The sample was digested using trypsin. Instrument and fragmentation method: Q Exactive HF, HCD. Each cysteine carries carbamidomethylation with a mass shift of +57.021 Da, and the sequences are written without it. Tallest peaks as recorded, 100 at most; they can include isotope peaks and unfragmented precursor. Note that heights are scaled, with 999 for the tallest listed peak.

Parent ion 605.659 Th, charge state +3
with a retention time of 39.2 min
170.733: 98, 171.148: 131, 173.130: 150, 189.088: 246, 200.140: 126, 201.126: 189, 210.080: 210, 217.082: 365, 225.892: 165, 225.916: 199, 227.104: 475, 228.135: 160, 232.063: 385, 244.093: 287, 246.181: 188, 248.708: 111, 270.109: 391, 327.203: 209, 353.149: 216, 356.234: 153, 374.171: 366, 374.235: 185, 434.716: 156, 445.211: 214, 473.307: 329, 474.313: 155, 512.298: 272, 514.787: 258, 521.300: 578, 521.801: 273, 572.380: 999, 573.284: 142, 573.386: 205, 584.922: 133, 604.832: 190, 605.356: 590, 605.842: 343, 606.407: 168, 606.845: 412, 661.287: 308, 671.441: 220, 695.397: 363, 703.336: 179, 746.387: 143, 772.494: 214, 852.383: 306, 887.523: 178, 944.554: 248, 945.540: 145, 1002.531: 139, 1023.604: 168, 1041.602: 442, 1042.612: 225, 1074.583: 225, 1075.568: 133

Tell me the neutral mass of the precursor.
Neutral mass = 3 × (m/z − 1.00728) = 1813.955 Da.

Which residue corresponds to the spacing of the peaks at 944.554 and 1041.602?
Gap: 97.048 | Match: proline (P) | Residue mass: 97.053

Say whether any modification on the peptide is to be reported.
No, nothing to report.

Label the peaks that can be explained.
y5 at 572.38; y10^2+ at 521.30; int(PE) at 227.10; y10 at 1041.60; int(PGD) at 270.11; int(PEF) at 374.17; b2 at 217.08; y4 at 473.31; y10^2+ M+1 at 521.80; y10-H2O^2+ at 512.30; y9 at 944.55; a2 at 189.09; y10 M+1 at 1042.61; y6 at 671.44; y7 at 772.49; int(PEFA) at 445.21; int(VVQ) at 327.20; y5 M+1 at 573.39; int(TV) at 201.13; y2 at 246.18; y3 at 374.24; b6 at 703.34; y8 at 887.52; y10-H2O at 1023.60; int(VQ) at 228.14; y4 M+1 at 474.31; int(TV-CO) at 173.13; int(VQ-CO) at 200.14

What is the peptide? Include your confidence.
TDLPEFAPGDTVVVQVK, 0.99

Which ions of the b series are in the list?
b2 and b6.

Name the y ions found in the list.
y2, y3, y4, y5, y6, y7, y8, y9 and y10.

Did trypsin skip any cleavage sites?
No.